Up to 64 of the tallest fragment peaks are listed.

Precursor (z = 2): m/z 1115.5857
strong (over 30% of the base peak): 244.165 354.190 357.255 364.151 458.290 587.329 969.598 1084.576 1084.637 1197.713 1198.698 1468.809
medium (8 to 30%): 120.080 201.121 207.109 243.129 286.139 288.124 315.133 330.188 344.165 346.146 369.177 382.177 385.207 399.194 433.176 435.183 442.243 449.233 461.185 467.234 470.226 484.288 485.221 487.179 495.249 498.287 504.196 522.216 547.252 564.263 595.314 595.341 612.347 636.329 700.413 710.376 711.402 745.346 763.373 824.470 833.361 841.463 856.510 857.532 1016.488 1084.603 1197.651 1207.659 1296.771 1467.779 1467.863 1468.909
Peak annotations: y2 at 244.165; y3 at 357.255; y4 at 458.290; y5 at 587.329; y6 at 700.413; y8 at 856.510; y9 at 969.598; y10 at 1084.637; y11 at 1197.713; y12 at 1296.771; y14 at 1467.863; b2 at 201.121; b4 at 449.233; b5 at 564.263; b7 at 763.373; b7-H2O at 745.346; b10-NH3 at 1016.488; internal DLG at 286.139; internal FTD at 364.151; internal DLGV at 385.207; internal QGNV at 399.194; internal FTDA at 435.183; imm(F) at 120.080
Proposed peptides:
1. LSFTDAQGNVIDLGVIETIPK, probability 99%
Modifications: none
Molecular formula: C100H164N24O33
Precursor mass error: -14.5 ppm
Share of listed intensity explained: 43%
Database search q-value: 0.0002
Precursor neutral mass: 2229.157 Da
Order taken from the database: L1-S2, F3-T4, A6-Q7, G8-N9, G14-V15, P20-K21

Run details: Experimental condition: organism: Helicobacter pylori. Digestion enzyme: trypsin.